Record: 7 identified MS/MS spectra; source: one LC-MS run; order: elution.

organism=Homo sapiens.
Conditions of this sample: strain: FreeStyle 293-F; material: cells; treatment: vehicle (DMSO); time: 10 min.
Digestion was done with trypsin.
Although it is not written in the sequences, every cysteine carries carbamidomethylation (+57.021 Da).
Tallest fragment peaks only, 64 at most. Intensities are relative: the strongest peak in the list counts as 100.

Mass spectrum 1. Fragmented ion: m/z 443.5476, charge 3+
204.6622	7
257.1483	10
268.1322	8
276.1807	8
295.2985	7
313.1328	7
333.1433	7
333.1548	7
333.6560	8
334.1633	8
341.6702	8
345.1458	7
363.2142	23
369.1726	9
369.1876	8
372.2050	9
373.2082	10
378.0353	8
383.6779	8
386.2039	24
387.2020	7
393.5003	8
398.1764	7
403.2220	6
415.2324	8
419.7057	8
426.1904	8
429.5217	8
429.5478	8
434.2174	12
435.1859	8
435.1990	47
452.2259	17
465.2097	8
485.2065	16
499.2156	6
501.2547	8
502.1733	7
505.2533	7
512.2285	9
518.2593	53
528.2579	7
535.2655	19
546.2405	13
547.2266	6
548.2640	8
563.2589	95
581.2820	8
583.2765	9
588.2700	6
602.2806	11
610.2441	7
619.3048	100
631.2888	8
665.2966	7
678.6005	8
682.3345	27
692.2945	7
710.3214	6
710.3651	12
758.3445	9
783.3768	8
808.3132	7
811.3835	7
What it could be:
1. YRDQFTDQQK 99%
Identified fragments:
204.6622	7	none
257.1483	10	none
268.1322	8	none
276.1807	8	none
295.2985	7	none
313.1328	7	none
333.1433	7	none
333.1548	7	none
333.6560	8	none
334.1633	8	none
341.6702	8	none
345.1458	7	none
363.2142	23	none
369.1726	9	none
369.1876	8	none
372.2050	9	none
373.2082	10	none
378.0353	8	none
383.6779	8	none
386.2039	24	y3-NH3
387.2020	7	none
393.5003	8	none
398.1764	7	none
403.2220	6	y3
415.2324	8	none
419.7057	8	none
426.1904	8	none
429.5217	8	none
429.5478	8	none
434.2174	12	none
435.1859	8	none
435.1990	47	b3
452.2259	17	none
465.2097	8	none
485.2065	16	none
499.2156	6	none
501.2547	8	none
502.1733	7	none
505.2533	7	none
512.2285	9	none
518.2593	53	y4
528.2579	7	none
535.2655	19	a4
546.2405	13	b4-NH3
547.2266	6	none
548.2640	8	none
563.2589	95	b4
581.2820	8	none
583.2765	9	y9^2
588.2700	6	none
602.2806	11	y5-NH3
610.2441	7	none
619.3048	100	y5
631.2888	8	none
665.2966	7	none
678.6005	8	none
682.3345	27	a5
692.2945	7	none
710.3214	6	b5
710.3651	12	none
758.3445	9	none
783.3768	8	a6
808.3132	7	none
811.3835	7	b6

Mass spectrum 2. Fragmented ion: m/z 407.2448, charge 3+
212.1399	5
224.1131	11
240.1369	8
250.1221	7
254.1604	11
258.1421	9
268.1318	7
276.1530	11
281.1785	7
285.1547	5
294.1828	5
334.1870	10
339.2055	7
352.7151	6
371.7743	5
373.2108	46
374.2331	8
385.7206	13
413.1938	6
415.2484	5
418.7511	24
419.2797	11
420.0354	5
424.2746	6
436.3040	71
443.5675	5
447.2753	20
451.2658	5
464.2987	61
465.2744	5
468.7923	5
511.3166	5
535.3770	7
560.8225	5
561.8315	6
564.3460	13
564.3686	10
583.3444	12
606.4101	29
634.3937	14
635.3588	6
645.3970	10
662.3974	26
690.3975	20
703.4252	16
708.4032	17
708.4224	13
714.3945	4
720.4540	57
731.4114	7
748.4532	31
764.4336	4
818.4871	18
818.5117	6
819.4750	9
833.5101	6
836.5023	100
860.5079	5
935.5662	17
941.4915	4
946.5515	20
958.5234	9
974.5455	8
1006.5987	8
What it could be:
1. VNAVPRPIPEK 99%
Identified fragments:
212.1399	5	none
224.1131	11	none
240.1369	8	none
250.1221	7	none
254.1604	11	none
258.1421	9	y2-H2O
268.1318	7	b3-NH3
276.1530	11	y2
281.1785	7	none
285.1547	5	b3
294.1828	5	none
334.1870	10	none
339.2055	7	none
352.7151	6	none
371.7743	5	none
373.2108	46	y3
374.2331	8	none
385.7206	13	none
413.1938	6	none
415.2484	5	b8-H2O^2
418.7511	24	y7^2
419.2797	11	none
420.0354	5	none
424.2746	6	none
436.3040	71	none
443.5675	5	none
447.2753	20	none
451.2658	5	none
464.2987	61	internal PRPI
465.2744	5	none
468.7923	5	none
511.3166	5	none
535.3770	7	none
560.8225	5	y10^2
561.8315	6	none
564.3460	13	none
564.3686	10	none
583.3444	12	y5
606.4101	29	none
634.3937	14	none
635.3588	6	none
645.3970	10	none
662.3974	26	none
690.3975	20	none
703.4252	16	none
708.4032	17	none
708.4224	13	none
714.3945	4	none
720.4540	57	none
731.4114	7	none
748.4532	31	none
764.4336	4	none
818.4871	18	y7-H2O
818.5117	6	none
819.4750	9	y7-NH3
833.5101	6	none
836.5023	100	y7
860.5079	5	none
935.5662	17	y8
941.4915	4	none
946.5515	20	none
958.5234	9	none
974.5455	8	none
1006.5987	8	y9

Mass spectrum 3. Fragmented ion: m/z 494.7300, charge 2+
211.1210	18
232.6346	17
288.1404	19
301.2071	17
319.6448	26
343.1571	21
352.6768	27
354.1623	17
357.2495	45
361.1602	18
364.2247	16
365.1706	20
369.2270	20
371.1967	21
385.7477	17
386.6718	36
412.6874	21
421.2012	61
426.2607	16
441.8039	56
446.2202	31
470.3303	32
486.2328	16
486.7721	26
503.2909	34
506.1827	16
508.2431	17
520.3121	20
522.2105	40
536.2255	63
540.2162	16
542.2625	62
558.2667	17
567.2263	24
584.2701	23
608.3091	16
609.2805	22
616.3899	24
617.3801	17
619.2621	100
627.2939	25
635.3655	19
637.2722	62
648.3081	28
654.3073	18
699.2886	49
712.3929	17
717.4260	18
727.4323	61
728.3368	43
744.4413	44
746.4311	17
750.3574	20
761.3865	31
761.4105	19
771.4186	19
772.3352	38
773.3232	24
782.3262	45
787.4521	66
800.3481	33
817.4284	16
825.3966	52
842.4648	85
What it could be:
1. YPWHDTLG 99%
Identified fragments:
211.1210	18	none
232.6346	17	none
288.1404	19	none
301.2071	17	none
319.6448	26	none
343.1571	21	none
352.6768	27	none
354.1623	17	none
357.2495	45	none
361.1602	18	none
364.2247	16	none
365.1706	20	none
369.2270	20	none
371.1967	21	none
385.7477	17	none
386.6718	36	none
412.6874	21	none
421.2012	61	none
426.2607	16	none
441.8039	56	none
446.2202	31	none
470.3303	32	none
486.2328	16	none
486.7721	26	none
503.2909	34	none
506.1827	16	none
508.2431	17	none
520.3121	20	none
522.2105	40	none
536.2255	63	none
540.2162	16	none
542.2625	62	y5
558.2667	17	none
567.2263	24	none
584.2701	23	b4
608.3091	16	none
609.2805	22	none
616.3899	24	none
617.3801	17	none
619.2621	100	none
627.2939	25	none
635.3655	19	none
637.2722	62	none
648.3081	28	none
654.3073	18	none
699.2886	49	b5
712.3929	17	none
717.4260	18	none
727.4323	61	none
728.3368	43	y6
744.4413	44	none
746.4311	17	none
750.3574	20	none
761.3865	31	none
761.4105	19	none
771.4186	19	none
772.3352	38	none
773.3232	24	none
782.3262	45	b6-H2O
787.4521	66	none
800.3481	33	b6
817.4284	16	none
825.3966	52	y7
842.4648	85	none

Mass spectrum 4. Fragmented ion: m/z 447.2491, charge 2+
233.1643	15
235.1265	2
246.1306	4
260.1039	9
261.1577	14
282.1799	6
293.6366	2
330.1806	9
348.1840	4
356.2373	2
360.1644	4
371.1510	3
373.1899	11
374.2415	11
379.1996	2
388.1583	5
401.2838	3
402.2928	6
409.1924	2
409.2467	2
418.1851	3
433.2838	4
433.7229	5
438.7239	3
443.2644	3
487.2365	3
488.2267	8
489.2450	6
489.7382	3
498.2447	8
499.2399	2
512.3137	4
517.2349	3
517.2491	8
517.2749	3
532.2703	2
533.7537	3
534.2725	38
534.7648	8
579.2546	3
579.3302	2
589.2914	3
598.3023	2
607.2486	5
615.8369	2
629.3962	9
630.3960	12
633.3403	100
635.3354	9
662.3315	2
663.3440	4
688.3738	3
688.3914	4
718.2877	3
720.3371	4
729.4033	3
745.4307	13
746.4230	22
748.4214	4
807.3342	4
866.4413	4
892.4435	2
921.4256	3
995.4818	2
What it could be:
1. FIVCLNK 98%
Identified fragments:
233.1643	15	a2
235.1265	2	none
246.1306	4	none
260.1039	9	internal VC
261.1577	14	b2
282.1799	6	none
293.6366	2	none
330.1806	9	none
348.1840	4	none
356.2373	2	none
360.1644	4	none
371.1510	3	none
373.1899	11	internal IVC
374.2415	11	y3
379.1996	2	none
388.1583	5	none
401.2838	3	none
402.2928	6	none
409.1924	2	none
409.2467	2	none
418.1851	3	none
433.2838	4	none
433.7229	5	none
438.7239	3	none
443.2644	3	none
487.2365	3	internal VCLN
488.2267	8	none
489.2450	6	none
489.7382	3	none
498.2447	8	none
499.2399	2	none
512.3137	4	none
517.2349	3	none
517.2491	8	y4-NH3
517.2749	3	none
532.2703	2	none
533.7537	3	none
534.2725	38	y4
534.7648	8	none
579.2546	3	none
579.3302	2	none
589.2914	3	none
598.3023	2	none
607.2486	5	none
615.8369	2	none
629.3962	9	none
630.3960	12	none
633.3403	100	b5
635.3354	9	none
662.3315	2	none
663.3440	4	none
688.3738	3	none
688.3914	4	none
718.2877	3	none
720.3371	4	none
729.4033	3	y6-NH3
745.4307	13	none
746.4230	22	y6
748.4214	4	none
807.3342	4	none
866.4413	4	none
892.4435	2	none
921.4256	3	none
995.4818	2	none

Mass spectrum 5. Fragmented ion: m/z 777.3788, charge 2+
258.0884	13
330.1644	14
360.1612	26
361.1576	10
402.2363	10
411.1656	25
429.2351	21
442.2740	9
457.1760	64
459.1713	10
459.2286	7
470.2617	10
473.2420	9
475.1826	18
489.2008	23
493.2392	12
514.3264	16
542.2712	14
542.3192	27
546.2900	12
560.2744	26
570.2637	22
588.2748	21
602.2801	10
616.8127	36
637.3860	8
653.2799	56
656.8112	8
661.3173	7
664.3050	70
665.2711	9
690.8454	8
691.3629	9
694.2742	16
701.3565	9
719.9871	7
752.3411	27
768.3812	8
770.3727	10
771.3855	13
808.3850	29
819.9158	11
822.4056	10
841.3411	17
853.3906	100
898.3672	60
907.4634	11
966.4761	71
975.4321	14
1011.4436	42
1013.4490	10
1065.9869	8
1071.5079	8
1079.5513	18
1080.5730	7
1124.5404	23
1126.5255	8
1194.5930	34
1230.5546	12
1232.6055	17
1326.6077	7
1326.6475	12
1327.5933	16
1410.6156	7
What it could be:
1. EVMDLITVCCVSK 99%
Identified fragments:
258.0884	13	none
330.1644	14	none
360.1612	26	b3
361.1576	10	internal TVC
402.2363	10	none
411.1656	25	none
429.2351	21	none
442.2740	9	none
457.1760	64	b4-H2O
459.1713	10	none
459.2286	7	internal VMDL
470.2617	10	none
473.2420	9	internal MDLI
475.1826	18	b4
489.2008	23	none
493.2392	12	y4
514.3264	16	none
542.2712	14	none
542.3192	27	none
546.2900	12	none
560.2744	26	a5
570.2637	22	b5-H2O
588.2748	21	b5
602.2801	10	none
616.8127	36	none
637.3860	8	none
653.2799	56	y5
656.8112	8	none
661.3173	7	none
664.3050	70	none
665.2711	9	none
690.8454	8	none
691.3629	9	none
694.2742	16	none
701.3565	9	b6
719.9871	7	none
752.3411	27	y6
768.3812	8	precursor-H2O^2
770.3727	10	none
771.3855	13	none
808.3850	29	none
819.9158	11	none
822.4056	10	none
841.3411	17	none
853.3906	100	y7
898.3672	60	none
907.4634	11	none
966.4761	71	y8
975.4321	14	none
1011.4436	42	none
1013.4490	10	none
1065.9869	8	none
1071.5079	8	none
1079.5513	18	y9
1080.5730	7	none
1124.5404	23	none
1126.5255	8	none
1194.5930	34	y10
1230.5546	12	none
1232.6055	17	none
1326.6077	7	none
1326.6475	12	none
1327.5933	16	none
1410.6156	7	none
Likely also present: ITDVIIGFQACCR [z=2] - b3 at 330.16, b4 at 429.24, b5 at 542.32, y5 at 694.27, y6 at 841.34, y7 at 898.37, y9 at 1124.54

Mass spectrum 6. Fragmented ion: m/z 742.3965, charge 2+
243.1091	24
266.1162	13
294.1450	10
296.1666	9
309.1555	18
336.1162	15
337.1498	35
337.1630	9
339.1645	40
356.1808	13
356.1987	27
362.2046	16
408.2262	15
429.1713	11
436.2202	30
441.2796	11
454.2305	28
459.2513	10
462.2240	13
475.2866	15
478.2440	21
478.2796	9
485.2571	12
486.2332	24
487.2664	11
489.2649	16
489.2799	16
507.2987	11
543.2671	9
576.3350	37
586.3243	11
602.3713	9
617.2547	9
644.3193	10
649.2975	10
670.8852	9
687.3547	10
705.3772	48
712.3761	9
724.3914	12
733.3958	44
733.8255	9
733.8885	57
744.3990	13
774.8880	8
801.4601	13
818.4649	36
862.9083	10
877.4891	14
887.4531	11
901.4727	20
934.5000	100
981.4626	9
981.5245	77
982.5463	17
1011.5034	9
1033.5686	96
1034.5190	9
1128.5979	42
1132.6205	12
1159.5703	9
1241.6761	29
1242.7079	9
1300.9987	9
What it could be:
1. QNLFYLETLNTK 99%
Identified fragments:
243.1091	24	b2
266.1162	13	none
294.1450	10	none
296.1666	9	none
309.1555	18	none
336.1162	15	none
337.1498	35	none
337.1630	9	none
339.1645	40	b3-NH3
356.1808	13	none
356.1987	27	b3
362.2046	16	y3
408.2262	15	none
429.1713	11	none
436.2202	30	none
441.2796	11	none
454.2305	28	none
459.2513	10	none
462.2240	13	none
475.2866	15	y4
478.2440	21	none
478.2796	9	none
485.2571	12	b4-H2O
486.2332	24	b4-NH3
487.2664	11	none
489.2649	16	none
489.2799	16	none
507.2987	11	none
543.2671	9	none
576.3350	37	y5
586.3243	11	none
602.3713	9	none
617.2547	9	none
644.3193	10	none
649.2975	10	b5-NH3
670.8852	9	none
687.3547	10	none
705.3772	48	y6
712.3761	9	none
724.3914	12	none
733.3958	44	precursor-H2O^2
733.8255	9	none
733.8885	57	precursor-NH3^2
744.3990	13	none
774.8880	8	none
801.4601	13	none
818.4649	36	y7
862.9083	10	none
877.4891	14	none
887.4531	11	none
901.4727	20	none
934.5000	100	none
981.4626	9	none
981.5245	77	y8
982.5463	17	none
1011.5034	9	none
1033.5686	96	none
1034.5190	9	none
1128.5979	42	y9
1132.6205	12	none
1159.5703	9	none
1241.6761	29	y10
1242.7079	9	none
1300.9987	9	none

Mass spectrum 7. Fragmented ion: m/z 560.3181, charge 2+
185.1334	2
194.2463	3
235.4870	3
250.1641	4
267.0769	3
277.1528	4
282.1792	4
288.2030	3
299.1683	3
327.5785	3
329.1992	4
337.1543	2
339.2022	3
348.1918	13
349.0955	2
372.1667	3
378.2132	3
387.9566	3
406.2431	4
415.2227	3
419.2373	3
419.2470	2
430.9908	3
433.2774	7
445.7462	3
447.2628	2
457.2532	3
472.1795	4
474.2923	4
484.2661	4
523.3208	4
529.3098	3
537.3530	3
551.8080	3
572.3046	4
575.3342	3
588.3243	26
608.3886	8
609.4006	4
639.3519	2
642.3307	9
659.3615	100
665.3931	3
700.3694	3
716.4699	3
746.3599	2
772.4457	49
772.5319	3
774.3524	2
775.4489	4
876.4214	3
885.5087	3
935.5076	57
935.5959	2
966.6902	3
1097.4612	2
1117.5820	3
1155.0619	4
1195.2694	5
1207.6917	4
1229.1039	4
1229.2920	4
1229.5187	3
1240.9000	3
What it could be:
1. ALYLANWIR 99%
Identified fragments:
185.1334	2	none
194.2463	3	none
235.4870	3	none
250.1641	4	none
267.0769	3	none
277.1528	4	internal LY
282.1792	4	none
288.2030	3	y2
299.1683	3	internal LAN
327.5785	3	none
329.1992	4	none
337.1543	2	none
339.2022	3	none
348.1918	13	b3
349.0955	2	none
372.1667	3	internal ANW
378.2132	3	y6-NH3^2
387.9566	3	none
406.2431	4	none
415.2227	3	none
419.2373	3	none
419.2470	2	none
430.9908	3	none
433.2774	7	none
445.7462	3	none
447.2628	2	none
457.2532	3	y3-NH3
472.1795	4	none
474.2923	4	none
484.2661	4	none
523.3208	4	none
529.3098	3	none
537.3530	3	none
551.8080	3	precursor-NH3^2
572.3046	4	none
575.3342	3	none
588.3243	26	y4
608.3886	8	none
609.4006	4	none
639.3519	2	none
642.3307	9	y5-NH3
659.3615	100	y5
665.3931	3	none
700.3694	3	none
716.4699	3	none
746.3599	2	none
772.4457	49	y6
772.5319	3	none
774.3524	2	none
775.4489	4	none
876.4214	3	none
885.5087	3	none
935.5076	57	y7
935.5959	2	none
966.6902	3	none
1097.4612	2	none
1117.5820	3	none
1155.0619	4	none
1195.2694	5	none
1207.6917	4	none
1229.1039	4	none
1229.2920	4	none
1229.5187	3	none
1240.9000	3	none